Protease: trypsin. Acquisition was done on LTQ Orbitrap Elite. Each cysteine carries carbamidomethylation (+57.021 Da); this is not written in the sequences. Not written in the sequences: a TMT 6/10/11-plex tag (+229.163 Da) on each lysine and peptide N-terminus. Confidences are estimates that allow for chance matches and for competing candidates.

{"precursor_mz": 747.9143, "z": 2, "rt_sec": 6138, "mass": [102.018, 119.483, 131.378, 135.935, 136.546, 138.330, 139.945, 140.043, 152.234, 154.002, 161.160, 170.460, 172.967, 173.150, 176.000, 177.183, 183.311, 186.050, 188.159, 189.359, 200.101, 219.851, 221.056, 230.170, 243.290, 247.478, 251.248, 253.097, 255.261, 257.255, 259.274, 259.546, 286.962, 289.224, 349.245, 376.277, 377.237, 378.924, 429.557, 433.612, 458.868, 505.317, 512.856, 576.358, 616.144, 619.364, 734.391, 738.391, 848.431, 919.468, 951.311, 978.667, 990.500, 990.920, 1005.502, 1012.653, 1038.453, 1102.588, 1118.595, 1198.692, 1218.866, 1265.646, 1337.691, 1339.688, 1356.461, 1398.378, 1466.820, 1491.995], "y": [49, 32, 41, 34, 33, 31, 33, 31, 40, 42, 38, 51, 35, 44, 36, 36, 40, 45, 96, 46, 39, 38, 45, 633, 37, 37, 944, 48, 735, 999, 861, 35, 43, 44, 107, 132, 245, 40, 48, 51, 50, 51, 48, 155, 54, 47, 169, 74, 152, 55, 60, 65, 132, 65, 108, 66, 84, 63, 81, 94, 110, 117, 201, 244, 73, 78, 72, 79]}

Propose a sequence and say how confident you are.
FIEDNAAEK (prob. 0.99)

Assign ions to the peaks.
230.17 -> intact tag, 377.24 -> b1, 734.39 -> b4, 576.36 -> y3, 848.43 -> b5, 376.28 -> y1, 990.50 -> b7, 1005.50 -> y7, 349.25 -> a1, 1118.60 -> y8, 919.47 -> b6, 505.32 -> y2, 619.36 -> b3

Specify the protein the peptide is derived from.
N-acyl-aliphatic-L-amino acid amidohydrolase (MGAL_10B072487, A0A8B6CSM8), residues 209 to 217.

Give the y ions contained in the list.
y1, y2, y3, y7 and y8.